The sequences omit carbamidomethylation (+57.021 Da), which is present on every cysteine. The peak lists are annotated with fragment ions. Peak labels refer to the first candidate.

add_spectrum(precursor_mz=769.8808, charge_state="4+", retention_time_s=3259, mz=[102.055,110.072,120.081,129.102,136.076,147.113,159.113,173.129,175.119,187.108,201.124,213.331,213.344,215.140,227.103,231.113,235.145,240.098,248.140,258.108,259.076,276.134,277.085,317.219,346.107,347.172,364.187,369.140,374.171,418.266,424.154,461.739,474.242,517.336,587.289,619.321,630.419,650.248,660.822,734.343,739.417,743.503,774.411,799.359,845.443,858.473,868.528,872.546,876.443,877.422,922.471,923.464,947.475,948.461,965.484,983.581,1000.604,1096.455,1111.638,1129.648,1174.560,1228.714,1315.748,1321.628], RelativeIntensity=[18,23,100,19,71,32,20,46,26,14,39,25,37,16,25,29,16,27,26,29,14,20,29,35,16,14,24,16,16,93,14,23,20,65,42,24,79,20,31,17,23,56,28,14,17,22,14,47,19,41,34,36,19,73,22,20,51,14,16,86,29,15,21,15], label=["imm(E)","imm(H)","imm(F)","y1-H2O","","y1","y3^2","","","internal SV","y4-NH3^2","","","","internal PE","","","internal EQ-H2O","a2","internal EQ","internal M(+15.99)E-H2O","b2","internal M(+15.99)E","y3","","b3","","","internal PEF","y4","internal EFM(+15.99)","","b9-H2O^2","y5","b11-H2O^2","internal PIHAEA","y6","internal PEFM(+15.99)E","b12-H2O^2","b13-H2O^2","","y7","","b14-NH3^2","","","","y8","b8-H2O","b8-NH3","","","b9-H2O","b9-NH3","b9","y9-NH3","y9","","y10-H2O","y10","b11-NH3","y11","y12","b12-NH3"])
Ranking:
  QFAPIHAEAPEFM(+15.99)EM(+15.99)SVEQEILVTGIK | almost certain
Elemental formula: C137H214N32O44S2; Precursor error: +0.3 ppm; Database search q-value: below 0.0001; From protein: ATP synthase F(1) complex subunit beta, mitochondrial (ATP5F1B, P06576); Location: 162-188; Observed mass: 3075.494 Da

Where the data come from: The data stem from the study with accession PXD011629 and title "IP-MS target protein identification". Sample details: material: SDS-PAGE gel band of immunoprecipitate; treatment: immunoprecipitation with monoclonal antibody; extract: antibody pull-down, in-gel digest. Digest: trypsin. Ions fragmented via HCD.